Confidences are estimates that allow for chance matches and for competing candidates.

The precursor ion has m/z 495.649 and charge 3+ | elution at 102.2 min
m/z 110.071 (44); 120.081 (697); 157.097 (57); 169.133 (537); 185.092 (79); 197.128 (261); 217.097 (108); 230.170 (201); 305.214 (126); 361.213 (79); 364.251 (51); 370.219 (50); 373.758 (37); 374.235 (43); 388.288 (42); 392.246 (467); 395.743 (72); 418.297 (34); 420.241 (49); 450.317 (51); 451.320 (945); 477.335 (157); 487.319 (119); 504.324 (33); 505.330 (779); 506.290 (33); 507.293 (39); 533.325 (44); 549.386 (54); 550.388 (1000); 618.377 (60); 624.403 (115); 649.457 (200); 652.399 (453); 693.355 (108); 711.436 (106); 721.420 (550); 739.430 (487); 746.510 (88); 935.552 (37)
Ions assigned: 451.32 is y1+, 550.39 is y2+, 649.46 is y3+, 746.51 is y4+, 373.76 is y4++, 392.25 is b1+, 505.33 is b2+, 652.40 is b3+, 739.43 is b4+, 935.55 is b6+, 487.32 is b2-H2O+, 721.42 is b4-H2O+, 364.25 is a1+, 477.34 is a2+, 624.40 is a3+, 711.44 is a4+, 157.10 is internal-SP-CO, 169.13 is internal-PV-CO, 185.09 is internal-SP, 197.13 is internal-PV, 120.08 is imm. F, 305.21 is whole tag
Matches:
* [TMTpro]-SIFSPVVK[TMTpro] | 0.99
Modifications: a TMTpro tag on the N-terminus and a TMTpro tag on K8
Chemical formula: C58[13C]14H119N11[15N]4O17
Explained intensity: 87%
Bonds covered: 7 of 7
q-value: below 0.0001
Taxon: Homo sapiens
Neutral mass: 1483.925 Da
Order taken from the database: none

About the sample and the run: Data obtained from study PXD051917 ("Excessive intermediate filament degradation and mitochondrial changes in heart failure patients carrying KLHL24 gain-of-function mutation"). The sample comes from Homo sapiens. The sample was digested using trypsin. How were the spectra acquired? On Orbitrap Exploris 480, using HCD.